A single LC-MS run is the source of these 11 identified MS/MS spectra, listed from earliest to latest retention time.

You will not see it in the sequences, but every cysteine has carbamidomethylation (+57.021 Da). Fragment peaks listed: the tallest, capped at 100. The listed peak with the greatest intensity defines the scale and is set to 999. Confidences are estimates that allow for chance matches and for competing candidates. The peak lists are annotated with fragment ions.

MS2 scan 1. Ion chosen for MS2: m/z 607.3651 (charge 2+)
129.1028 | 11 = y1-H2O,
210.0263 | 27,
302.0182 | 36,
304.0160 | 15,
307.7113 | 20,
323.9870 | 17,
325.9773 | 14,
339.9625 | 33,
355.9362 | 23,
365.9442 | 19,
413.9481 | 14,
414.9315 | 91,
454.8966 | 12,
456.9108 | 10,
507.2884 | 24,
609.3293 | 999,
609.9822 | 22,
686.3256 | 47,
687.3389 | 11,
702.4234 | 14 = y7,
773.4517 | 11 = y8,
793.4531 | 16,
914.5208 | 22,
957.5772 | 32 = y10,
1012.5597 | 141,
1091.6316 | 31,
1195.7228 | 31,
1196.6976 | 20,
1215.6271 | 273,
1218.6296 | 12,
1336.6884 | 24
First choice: QKAIAGKIEAGK (high, 90%)
Bonds covered: 3 of 11
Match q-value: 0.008
Protein's organism: Pseudomonas fluorescens
Residues the ladder does not order: Q1-K2, A3-I4, G6-K12

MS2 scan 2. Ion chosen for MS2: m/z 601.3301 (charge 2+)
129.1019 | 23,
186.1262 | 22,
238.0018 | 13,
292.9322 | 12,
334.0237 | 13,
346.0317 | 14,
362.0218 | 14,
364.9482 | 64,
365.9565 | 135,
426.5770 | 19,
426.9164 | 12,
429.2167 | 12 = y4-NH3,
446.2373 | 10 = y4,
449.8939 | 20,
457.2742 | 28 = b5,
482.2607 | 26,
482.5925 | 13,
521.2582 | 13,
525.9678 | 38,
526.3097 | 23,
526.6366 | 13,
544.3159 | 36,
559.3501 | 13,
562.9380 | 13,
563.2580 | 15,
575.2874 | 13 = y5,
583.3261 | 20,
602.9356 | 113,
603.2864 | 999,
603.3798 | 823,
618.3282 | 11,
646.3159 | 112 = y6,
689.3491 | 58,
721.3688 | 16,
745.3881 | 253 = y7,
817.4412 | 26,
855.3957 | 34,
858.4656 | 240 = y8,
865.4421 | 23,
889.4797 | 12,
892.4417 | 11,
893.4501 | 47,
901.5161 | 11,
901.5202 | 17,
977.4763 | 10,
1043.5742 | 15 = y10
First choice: SAGKIVAEEAAR (very high, 99%)
Bonds covered: 6 of 11
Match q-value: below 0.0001
Protein's organism: Pseudomonas fluorescens
Residues the ladder does not order: S1-A2, G3-K4, E9-R12

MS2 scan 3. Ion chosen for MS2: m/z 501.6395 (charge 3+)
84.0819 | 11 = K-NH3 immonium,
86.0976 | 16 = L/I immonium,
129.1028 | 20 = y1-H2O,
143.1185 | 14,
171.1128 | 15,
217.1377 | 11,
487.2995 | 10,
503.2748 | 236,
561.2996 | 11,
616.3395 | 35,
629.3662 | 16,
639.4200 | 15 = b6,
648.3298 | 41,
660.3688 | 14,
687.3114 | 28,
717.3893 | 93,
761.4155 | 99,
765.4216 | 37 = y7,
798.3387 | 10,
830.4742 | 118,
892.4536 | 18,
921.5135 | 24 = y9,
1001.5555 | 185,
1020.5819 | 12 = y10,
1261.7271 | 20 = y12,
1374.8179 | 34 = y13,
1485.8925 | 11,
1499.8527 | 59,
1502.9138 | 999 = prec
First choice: KLQLVGVGYKAQAK (high, 90%)
Bonds covered: 6 of 13
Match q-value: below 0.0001
Protein's organism: Pseudomonas fluorescens
Residues the ladder does not order: Q3-L4, G8-K14

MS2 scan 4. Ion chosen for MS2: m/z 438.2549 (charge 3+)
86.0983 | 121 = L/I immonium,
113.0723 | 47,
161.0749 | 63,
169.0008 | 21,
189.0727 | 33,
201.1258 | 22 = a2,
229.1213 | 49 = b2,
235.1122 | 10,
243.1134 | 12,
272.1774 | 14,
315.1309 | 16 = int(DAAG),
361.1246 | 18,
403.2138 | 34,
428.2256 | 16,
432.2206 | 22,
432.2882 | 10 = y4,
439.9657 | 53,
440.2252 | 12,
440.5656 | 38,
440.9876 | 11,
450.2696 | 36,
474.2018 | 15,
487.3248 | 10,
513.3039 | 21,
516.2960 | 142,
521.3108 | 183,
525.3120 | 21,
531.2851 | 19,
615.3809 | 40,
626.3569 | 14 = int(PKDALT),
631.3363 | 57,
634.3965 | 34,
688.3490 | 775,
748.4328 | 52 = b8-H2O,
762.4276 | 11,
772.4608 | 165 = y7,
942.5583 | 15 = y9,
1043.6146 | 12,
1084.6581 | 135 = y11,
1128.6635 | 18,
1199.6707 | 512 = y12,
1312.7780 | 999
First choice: IDAAGLPKDALTK (high, 90%)
Bonds covered: 5 of 12
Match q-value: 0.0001
Residues the ladder does not order: G5-L6, P7-D9, A10-K13
Probable second peptide in the scan: GMGDLMPR/2 at m/z 438.71, with 403.2138 (y3), 474.2018 (b5), 516.2960 (y4), 688.3490 (y6)

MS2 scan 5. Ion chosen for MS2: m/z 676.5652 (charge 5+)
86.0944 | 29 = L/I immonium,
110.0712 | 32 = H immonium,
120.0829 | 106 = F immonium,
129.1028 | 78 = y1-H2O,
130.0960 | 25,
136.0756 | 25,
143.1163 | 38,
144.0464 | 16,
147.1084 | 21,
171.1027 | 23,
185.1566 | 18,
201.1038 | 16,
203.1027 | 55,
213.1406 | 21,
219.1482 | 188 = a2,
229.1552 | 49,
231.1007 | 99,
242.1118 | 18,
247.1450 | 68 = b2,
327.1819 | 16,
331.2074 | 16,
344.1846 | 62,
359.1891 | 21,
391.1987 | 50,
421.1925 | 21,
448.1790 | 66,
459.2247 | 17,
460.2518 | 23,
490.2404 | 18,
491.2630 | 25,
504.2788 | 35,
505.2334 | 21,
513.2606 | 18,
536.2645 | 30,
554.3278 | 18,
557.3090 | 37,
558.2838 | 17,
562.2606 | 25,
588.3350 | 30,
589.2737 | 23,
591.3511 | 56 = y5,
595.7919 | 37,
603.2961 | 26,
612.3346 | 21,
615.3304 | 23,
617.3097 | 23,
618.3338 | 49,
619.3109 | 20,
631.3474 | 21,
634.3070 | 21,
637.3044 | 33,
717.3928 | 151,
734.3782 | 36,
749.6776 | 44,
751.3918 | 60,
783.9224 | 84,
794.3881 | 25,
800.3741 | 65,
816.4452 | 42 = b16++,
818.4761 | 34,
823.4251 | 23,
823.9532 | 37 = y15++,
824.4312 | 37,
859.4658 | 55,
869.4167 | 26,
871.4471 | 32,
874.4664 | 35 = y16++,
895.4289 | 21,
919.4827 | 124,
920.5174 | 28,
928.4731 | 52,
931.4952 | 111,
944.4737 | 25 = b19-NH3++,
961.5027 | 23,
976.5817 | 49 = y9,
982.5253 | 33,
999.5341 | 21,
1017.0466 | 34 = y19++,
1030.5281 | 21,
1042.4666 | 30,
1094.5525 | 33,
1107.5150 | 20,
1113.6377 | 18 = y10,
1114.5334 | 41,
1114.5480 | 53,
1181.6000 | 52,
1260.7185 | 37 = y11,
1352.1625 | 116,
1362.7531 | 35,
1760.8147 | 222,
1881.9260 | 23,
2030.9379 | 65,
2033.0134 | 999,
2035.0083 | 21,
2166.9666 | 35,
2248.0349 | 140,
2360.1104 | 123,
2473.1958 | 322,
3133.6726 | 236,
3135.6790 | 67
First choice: FVSTAVKPTGEKTADVTGDLTFHGVTKPVTFK (high, 90%)
Bonds covered: 8 of 31
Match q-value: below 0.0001
Residues the ladder does not order: F1-V2, S3-T13, A14-V16, G18-T21, G24-K27, P28-K32

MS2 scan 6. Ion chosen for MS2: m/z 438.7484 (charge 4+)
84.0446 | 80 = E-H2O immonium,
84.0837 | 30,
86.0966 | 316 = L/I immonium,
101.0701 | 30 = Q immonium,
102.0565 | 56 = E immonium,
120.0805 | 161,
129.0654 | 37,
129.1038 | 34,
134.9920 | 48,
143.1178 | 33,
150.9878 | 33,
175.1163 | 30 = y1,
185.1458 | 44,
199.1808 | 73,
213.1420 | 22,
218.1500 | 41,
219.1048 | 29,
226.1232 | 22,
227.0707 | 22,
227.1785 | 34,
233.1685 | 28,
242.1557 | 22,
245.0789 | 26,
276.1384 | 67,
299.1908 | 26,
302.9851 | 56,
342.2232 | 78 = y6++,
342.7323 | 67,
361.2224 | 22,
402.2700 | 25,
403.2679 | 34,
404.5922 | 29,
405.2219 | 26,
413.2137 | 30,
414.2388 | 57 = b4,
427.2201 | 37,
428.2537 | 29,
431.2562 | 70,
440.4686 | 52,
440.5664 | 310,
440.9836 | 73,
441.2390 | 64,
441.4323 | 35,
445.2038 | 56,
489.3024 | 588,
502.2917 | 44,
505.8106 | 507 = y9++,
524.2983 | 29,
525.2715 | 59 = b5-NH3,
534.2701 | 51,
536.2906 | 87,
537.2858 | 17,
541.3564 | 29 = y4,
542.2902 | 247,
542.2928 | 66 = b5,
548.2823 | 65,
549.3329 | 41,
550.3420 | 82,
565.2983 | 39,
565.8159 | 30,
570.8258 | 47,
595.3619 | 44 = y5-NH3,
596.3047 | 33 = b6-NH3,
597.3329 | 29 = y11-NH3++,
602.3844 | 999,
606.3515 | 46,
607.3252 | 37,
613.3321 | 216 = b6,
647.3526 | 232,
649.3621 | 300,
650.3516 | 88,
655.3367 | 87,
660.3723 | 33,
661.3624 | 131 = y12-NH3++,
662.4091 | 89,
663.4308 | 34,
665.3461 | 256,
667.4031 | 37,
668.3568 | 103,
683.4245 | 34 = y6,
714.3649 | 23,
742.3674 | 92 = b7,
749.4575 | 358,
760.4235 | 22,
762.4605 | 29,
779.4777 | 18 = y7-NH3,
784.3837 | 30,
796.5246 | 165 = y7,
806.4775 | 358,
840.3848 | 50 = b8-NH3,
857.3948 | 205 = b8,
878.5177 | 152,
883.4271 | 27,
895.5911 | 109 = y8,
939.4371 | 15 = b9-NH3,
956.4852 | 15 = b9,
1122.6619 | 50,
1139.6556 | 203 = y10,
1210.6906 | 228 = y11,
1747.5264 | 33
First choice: DKGLQAEDVIAALPRR (very high, 99%)
Bonds covered: 9 of 15
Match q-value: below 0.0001
Residues the ladder does not order: D1-L4, L13-R15
Probable second peptide in the scan: AGFLSALAK/2 at m/z 439.26, with 129.0654 (b2), 218.1500 (y2), 402.2700 (y4), 489.3024 (y5), 602.3844 (y6), 660.3723 (b7), 749.4575 (y7), 806.4775 (y8)

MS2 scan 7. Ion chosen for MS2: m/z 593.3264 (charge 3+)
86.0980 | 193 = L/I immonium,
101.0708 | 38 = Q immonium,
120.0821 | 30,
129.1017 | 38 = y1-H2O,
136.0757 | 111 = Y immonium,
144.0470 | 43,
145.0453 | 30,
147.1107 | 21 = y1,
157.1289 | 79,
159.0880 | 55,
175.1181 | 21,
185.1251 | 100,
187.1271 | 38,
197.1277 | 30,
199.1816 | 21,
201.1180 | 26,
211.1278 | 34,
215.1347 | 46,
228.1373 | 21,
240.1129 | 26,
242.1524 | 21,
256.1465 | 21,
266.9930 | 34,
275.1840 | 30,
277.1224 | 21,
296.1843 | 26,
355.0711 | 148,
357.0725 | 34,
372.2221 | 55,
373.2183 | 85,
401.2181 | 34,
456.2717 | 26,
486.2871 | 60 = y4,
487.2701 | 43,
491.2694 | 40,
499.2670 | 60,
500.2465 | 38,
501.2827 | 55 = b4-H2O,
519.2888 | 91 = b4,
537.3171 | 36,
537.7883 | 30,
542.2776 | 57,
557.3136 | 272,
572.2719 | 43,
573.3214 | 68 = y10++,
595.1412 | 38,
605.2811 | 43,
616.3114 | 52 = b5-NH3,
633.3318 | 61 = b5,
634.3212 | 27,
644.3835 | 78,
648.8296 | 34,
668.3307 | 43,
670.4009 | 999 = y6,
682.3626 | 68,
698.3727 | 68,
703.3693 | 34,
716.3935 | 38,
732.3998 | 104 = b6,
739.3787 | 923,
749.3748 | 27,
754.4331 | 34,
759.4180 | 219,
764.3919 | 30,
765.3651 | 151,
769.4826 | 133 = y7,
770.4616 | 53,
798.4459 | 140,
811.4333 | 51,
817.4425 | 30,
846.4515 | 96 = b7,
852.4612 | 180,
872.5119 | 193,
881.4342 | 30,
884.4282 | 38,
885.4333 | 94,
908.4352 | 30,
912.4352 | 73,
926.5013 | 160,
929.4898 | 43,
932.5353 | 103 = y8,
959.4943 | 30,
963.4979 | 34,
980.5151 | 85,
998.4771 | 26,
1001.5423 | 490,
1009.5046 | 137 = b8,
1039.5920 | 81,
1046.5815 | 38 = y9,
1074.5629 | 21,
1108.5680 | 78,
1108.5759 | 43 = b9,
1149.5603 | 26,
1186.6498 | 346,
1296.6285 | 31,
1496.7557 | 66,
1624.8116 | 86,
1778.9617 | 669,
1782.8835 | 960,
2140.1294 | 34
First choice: KQYVNVNYVLALPEK (high, 90%)
Bonds covered: 8 of 14
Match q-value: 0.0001
Residues the ladder does not order: K1-V4, L10-A11, L12-E14

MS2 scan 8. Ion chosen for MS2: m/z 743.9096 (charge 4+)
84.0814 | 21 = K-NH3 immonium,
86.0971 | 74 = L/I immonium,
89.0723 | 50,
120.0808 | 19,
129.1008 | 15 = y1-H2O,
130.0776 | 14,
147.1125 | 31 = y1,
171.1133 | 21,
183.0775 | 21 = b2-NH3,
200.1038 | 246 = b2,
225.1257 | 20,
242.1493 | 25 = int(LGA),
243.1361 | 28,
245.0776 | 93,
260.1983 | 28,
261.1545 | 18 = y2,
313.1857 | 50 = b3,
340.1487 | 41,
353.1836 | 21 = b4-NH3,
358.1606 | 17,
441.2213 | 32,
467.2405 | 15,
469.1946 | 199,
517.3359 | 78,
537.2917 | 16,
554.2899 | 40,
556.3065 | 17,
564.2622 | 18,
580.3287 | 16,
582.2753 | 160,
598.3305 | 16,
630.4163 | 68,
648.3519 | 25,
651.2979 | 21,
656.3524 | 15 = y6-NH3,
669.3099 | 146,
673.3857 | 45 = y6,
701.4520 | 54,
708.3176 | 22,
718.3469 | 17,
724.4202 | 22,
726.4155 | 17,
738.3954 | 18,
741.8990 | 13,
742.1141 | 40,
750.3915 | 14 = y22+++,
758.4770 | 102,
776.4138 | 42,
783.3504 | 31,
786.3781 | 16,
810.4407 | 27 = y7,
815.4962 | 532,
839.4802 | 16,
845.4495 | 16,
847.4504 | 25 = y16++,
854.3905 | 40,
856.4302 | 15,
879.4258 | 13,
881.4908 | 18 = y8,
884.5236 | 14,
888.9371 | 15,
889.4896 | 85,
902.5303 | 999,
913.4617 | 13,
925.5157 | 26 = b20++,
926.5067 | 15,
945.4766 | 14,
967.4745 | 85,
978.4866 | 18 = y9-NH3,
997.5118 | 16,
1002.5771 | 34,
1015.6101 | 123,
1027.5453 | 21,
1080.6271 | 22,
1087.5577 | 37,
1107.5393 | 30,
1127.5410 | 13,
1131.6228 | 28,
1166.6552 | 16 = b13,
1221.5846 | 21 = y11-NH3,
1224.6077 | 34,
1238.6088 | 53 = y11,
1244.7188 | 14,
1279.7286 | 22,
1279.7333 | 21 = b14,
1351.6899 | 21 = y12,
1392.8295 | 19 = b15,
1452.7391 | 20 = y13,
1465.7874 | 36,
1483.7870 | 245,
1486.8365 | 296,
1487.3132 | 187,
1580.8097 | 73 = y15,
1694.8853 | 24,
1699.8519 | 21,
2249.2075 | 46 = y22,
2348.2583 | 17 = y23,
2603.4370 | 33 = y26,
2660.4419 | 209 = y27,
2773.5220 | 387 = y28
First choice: AQLGALAVGGAEKILGATIDQNAHAELVNK (very high, 99%)
Bonds covered: 17 of 29
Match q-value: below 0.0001
Residues the ladder does not order: A1-Q2, A5-A7, G9-K13, G16-A17, Q21-N22, A25-V28

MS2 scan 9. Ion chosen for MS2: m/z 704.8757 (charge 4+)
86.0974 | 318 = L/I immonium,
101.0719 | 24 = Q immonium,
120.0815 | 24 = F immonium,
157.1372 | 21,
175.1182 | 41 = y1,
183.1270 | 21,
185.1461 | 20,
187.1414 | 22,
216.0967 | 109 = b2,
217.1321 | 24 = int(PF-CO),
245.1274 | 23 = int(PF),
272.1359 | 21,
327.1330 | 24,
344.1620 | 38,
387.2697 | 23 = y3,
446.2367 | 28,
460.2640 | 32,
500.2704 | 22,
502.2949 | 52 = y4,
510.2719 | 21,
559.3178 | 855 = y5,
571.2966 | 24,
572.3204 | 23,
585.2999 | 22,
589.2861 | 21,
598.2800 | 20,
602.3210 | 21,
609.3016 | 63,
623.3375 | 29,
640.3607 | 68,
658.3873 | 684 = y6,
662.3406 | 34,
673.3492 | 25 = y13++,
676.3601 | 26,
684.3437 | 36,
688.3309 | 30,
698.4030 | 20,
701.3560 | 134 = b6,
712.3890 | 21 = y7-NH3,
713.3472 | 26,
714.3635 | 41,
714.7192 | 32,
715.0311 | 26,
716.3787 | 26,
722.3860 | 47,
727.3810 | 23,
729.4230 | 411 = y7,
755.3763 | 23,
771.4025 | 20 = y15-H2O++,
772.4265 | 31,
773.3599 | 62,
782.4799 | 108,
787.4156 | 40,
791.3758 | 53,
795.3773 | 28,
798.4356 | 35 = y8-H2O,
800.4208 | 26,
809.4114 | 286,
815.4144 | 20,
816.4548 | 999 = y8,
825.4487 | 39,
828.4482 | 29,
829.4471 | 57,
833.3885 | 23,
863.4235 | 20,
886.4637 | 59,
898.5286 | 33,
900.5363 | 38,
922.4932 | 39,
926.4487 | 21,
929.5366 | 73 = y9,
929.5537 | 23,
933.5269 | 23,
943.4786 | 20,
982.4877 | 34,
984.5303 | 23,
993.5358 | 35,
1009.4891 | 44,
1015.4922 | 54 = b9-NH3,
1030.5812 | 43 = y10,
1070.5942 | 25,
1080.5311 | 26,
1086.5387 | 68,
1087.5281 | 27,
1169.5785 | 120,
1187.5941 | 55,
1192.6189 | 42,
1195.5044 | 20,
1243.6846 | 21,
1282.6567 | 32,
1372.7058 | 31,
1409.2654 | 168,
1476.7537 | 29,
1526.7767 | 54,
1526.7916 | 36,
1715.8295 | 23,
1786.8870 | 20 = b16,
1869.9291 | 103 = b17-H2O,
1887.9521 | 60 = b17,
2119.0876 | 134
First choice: SQQPFLPFSKPTIDEATISAVGDVLR (very high, 99%)
Bonds covered: 12 of 25
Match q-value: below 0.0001
Residues the ladder does not order: S1-Q2, Q3-L6, P7-I13, D14-A16, V24-L25

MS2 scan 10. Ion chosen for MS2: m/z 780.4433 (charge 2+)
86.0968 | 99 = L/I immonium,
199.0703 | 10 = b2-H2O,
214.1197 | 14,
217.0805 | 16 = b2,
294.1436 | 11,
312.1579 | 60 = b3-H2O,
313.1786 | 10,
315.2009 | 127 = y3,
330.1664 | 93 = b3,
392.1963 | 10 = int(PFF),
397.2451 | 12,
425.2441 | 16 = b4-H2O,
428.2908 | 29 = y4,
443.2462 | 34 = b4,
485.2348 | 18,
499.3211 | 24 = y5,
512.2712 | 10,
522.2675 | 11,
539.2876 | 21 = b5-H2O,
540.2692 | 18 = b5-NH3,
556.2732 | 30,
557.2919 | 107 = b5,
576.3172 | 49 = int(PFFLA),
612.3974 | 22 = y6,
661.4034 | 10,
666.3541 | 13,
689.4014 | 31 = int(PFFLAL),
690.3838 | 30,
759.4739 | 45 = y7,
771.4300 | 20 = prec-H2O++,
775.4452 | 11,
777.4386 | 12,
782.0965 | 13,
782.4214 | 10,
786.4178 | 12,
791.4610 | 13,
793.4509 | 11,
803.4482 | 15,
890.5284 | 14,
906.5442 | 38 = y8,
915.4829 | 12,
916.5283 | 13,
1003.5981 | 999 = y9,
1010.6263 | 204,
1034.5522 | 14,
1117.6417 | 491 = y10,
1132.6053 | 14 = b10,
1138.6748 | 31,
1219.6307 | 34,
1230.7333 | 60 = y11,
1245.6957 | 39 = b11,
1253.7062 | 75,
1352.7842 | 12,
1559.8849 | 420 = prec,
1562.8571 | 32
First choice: ESLLNPFFLALPAK (very high, 99%)
Bonds covered: 10 of 13
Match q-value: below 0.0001
Residues the ladder does not order: E1-S2, P12-K14

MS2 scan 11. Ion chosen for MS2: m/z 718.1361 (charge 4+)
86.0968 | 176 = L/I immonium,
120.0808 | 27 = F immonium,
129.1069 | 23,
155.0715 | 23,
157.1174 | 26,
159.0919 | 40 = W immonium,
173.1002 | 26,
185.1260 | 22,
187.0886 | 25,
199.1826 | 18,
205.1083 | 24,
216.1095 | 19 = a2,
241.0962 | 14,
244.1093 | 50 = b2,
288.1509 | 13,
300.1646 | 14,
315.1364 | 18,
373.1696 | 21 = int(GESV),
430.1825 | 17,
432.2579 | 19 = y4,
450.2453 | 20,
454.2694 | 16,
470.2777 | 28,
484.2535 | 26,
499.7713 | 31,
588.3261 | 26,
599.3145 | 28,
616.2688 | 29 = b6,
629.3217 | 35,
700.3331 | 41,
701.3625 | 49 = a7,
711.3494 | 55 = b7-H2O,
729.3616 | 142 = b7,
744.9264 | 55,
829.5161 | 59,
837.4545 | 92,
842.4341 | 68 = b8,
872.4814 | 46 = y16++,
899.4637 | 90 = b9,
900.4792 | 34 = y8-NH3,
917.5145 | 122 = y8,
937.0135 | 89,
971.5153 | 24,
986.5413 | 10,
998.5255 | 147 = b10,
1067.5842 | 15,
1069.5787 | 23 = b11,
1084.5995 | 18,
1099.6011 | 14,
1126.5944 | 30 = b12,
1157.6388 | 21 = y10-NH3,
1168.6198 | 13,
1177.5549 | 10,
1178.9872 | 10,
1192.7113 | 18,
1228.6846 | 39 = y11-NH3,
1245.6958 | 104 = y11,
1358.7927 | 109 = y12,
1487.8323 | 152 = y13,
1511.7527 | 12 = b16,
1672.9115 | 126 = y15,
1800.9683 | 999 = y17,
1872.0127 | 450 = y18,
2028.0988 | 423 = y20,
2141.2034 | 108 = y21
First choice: GWGESVIIGVAGAGQEIATRPFQLVTGR (very high, 99%)
Bonds covered: 14 of 27
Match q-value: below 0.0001
Residues the ladder does not order: G1-W2, G3-V6, G14-Q15, A18-R20, P21-L24, V25-R28

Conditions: The specimen is from Pseudomonas fluorescens. Experimental condition: material: cells; medium: BHI broth; time: 24 h growth; extract: whole-cell lysate, tryptic digest. Proteins were subjected to digestion with trypsin. The data come from TripleTOF 6600.